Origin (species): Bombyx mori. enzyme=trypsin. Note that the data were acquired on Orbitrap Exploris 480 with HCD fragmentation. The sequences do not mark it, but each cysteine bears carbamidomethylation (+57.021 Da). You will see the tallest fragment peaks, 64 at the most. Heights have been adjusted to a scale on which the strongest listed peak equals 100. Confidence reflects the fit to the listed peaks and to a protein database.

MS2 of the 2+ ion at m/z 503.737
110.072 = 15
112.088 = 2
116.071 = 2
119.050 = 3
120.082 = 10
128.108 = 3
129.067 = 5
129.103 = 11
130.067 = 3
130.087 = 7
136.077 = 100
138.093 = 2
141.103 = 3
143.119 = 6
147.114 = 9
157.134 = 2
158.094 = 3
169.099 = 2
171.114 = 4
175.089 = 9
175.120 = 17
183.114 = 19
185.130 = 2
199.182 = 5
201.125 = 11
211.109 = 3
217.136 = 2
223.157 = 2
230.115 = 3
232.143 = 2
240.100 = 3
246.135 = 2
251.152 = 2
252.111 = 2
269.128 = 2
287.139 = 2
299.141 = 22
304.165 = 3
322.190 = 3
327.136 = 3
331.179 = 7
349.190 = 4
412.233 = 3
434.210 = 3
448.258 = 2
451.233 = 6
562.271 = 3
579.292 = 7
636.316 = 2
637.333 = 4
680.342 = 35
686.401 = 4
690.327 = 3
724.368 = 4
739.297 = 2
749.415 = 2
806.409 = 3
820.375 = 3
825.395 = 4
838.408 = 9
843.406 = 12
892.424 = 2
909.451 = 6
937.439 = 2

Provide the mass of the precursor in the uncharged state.
Using (m/z − 1.00728) × 2, the mass is 1005.459 Da.

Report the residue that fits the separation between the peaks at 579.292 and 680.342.
The match is threonine (T): gap 101.050, residue mass 101.048.

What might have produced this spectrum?
1) YYTQFER 99%

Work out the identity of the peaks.
imm R-NH3 at 112.088, imm F at 120.082, imm Y at 136.077, y(1)-NH3 at 158.094, y(1) at 175.120, internal TQ at 230.115, y(2)-NH3 at 287.139, a(2) at 299.141, y(2) at 304.165, b(2) at 327.136, y(3)-NH3 at 434.210, y(3) at 451.233, y(4)-NH3 at 562.271, y(4) at 579.292, y(5) at 680.342, y(6)-H2O at 825.395, y(6) at 843.406